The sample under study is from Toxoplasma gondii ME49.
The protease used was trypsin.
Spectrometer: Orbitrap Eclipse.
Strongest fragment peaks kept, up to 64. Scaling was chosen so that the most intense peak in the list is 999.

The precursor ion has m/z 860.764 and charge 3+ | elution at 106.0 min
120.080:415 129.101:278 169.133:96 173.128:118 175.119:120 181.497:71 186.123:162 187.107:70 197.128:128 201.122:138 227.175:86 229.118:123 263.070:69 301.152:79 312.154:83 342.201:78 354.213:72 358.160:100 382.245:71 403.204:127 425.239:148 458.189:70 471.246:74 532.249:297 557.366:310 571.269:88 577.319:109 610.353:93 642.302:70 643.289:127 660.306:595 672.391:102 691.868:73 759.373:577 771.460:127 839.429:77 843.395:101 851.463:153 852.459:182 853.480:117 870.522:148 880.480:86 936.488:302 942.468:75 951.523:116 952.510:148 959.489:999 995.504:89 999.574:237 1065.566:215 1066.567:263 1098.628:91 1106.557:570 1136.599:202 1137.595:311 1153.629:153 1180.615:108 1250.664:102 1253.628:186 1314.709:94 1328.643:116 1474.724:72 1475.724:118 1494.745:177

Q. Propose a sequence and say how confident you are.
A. GKPVIDLDNIDM[Oxidation]FFVTVQENNR [99%]

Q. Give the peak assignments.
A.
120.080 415 immonium F
129.101 278 unassigned
169.133 96 int(PV-CO)
173.128 118 int(VT-CO)
175.119 120 y1
181.497 71 unassigned
186.123 162 b2
187.107 70 unassigned
197.128 128 int(PV)
201.122 138 int(VT)
227.175 86 unassigned
229.118 123 int(ID)
263.070 69 int(DM[Oxidation])
301.152 79 unassigned
312.154 83 unassigned
342.201 78 int(IDL)
354.213 72 unassigned
358.160 100 unassigned
382.245 71 b4
403.204 127 y3
425.239 148 int(PVID)
458.189 70 int(DLDN)
471.246 74 y8-H2O²⁺
532.249 297 y4
557.366 310 unassigned
571.269 88 unassigned
577.319 109 unassigned
610.353 93 b6
642.302 70 unassigned
643.289 127 unassigned
660.306 595 y5
672.391 102 unassigned
691.868 73 unassigned
759.373 577 y6
771.460 127 unassigned
839.429 77 parent-CH4SO³⁺
843.395 101 y7-NH3
851.463 153 unassigned
852.459 182 unassigned
853.480 117 unassigned
870.522 148 unassigned
880.480 86 unassigned
936.488 302 unassigned
942.468 75 y8-NH3
951.523 116 unassigned
952.510 148 b9
959.489 999 y8
995.504 89 unassigned
999.574 237 unassigned
1065.566 215 unassigned
1066.567 263 unassigned
1098.628 91 unassigned
1106.557 570 y9
1136.599 202 unassigned
1137.595 311 unassigned
1153.629 153 unassigned
1180.615 108 b11
1250.664 102 unassigned
1253.628 186 y10
1314.709 94 unassigned
1328.643 116 unassigned
1474.724 72 b13
1475.724 118 b13 iso1
1494.745 177 unassigned

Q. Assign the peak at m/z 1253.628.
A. Ion: y10. m/z: 1253.628. Corresponds to the last 10 residues (FFVTVQENNR), charge 1+.

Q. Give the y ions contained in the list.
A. y1, y3, y4, y5, y6, y8, y9 and y10.

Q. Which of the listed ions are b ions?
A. b2, b4, b6, b9, b11 and b13.

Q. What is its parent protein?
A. Inositol polyphosphate-related phosphatase domain-containing protein (TGME49_202200, S8GNW3), residues 436 to 457.